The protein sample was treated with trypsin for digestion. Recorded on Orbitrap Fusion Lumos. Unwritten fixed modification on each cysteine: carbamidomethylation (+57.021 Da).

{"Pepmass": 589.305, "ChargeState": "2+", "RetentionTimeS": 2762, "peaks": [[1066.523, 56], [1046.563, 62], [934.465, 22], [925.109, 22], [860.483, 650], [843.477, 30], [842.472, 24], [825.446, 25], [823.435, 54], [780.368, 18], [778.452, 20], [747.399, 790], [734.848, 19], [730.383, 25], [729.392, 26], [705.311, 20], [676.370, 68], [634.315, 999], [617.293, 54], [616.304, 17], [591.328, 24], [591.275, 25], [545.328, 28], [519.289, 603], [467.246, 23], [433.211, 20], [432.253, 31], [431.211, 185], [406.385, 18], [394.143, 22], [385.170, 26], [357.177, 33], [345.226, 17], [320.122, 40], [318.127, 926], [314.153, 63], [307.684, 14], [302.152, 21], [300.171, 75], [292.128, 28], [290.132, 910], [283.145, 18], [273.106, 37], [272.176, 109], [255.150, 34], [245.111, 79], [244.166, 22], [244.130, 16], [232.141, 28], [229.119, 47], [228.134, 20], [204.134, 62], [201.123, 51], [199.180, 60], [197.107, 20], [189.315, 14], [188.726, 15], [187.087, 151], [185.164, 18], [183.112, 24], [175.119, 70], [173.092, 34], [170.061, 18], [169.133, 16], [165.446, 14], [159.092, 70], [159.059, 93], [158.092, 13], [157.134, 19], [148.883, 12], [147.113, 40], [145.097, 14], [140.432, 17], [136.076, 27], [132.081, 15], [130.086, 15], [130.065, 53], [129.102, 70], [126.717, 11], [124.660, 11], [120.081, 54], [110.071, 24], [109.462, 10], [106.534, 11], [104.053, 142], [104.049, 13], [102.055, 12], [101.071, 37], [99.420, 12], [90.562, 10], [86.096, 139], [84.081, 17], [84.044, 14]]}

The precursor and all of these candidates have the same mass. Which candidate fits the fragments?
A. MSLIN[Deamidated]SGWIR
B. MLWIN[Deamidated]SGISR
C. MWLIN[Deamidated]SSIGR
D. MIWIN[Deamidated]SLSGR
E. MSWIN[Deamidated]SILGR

C - MWLIN[Deamidated]SSIGR.

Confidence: 0.99
Peak identities: y6 at 634.315; b2 at 318.127; a2 at 290.132; y7 at 747.399; y8 at 860.483; y5 at 519.289; b3 at 431.211; Imm-M at 104.053; Imm-L/I at 86.096; internal WL-CO at 272.176; internal WL at 300.171; y1 at 175.119; Imm-W at 159.092; y9 at 1046.563; y6-NH3 at 617.293; internal SI at 201.123; internal IN[Deamidated] at 229.119; y4 at 432.253; y2 at 232.141; y7-H2O at 729.392; internal SI-H2O at 183.112; y8-H2O at 842.472; y6-H2O at 616.304; y3 at 345.226; y1-NH3 at 158.092